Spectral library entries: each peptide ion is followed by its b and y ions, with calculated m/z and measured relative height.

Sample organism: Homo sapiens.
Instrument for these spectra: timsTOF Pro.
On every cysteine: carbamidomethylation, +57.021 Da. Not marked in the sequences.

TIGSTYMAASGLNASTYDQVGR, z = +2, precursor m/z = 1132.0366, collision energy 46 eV
574.294 90 y5
623.304 32 b6
737.358 68 y6
754.344 63 b7
825.381 58 b8
838.405 100 y7
896.418 79 b9
925.437 88 y8
996.474 53 y9
1110.517 50 y10
1153.556 67 b12
1267.599 97 b13
1367.655 40 y13
1438.692 10 y14

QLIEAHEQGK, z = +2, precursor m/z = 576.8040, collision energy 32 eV
355.234 42 b3
461.235 33 y4
598.294 100 y5
669.331 50 y6
798.374 56 y7
911.458 30 y8
1024.542 41 y9

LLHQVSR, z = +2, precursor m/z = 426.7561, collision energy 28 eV
361.219 100 y3
364.234 55 b3
489.278 95 y4
492.293 56 b4
626.337 92 y5
678.393 48 b6
739.421 40 y6

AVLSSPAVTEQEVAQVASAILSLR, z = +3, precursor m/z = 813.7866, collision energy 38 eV
375.235 90 y3
488.319 43 y4
601.403 53 y5
626.351 100 b7
725.419 52 b8
759.472 35 y7
830.509 44 y8
929.578 57 y9
991.549 59 y19^2+
1057.636 43 y10
1128.674 66 y11
1212.611 8 b12
1227.742 27 y12
1484.843 16 y14

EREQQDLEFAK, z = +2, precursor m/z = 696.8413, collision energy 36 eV
494.261 100 y4
607.345 55 y5
722.372 58 y6
786.338 30 b6
899.422 58 b7
1028.464 63 b8
1175.533 53 b9
1246.570 22 b10

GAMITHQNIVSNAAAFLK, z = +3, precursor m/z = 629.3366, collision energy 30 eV
373.190 37 b4
407.265 69 y3
427.203 55 b8^2+
478.302 29 y4
549.340 58 y5
611.297 15 b6
620.377 35 y6
669.335 70 b13^2+
706.886 62 y13^2+
734.420 19 y7
740.372 11 b15^2+
757.410 6 y14^2+
813.952 72 y15^2+
821.452 100 y8
853.398 44 b8
879.472 26 y16^2+
920.520 43 y9
966.483 38 b9
1033.604 34 y10
1065.551 40 b10
1147.647 37 y11

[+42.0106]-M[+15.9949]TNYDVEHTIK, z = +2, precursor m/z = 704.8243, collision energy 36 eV
260.197 92 y2
627.346 87 y5
726.414 46 y6
782.303 46 b6
841.441 53 y7
1004.505 100 y8
1118.548 39 y9

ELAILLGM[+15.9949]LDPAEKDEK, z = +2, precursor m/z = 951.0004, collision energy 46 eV
243.134 75 b2
276.155 7 y2
314.171 55 b3
427.255 100 b4
519.277 47 y4
540.339 99 b5
648.320 61 y5
653.423 62 b6
710.445 53 b7
816.410 83 y7
857.480 71 b8
931.437 58 y8
1044.521 52 y9
1085.591 50 b10
1248.578 64 y11
1361.662 44 y12
1474.746 54 y13

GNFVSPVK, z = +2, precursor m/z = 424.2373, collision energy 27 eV
246.181 44 y2
343.234 21 y3
430.266 100 y4
529.334 35 y5
676.403 50 y6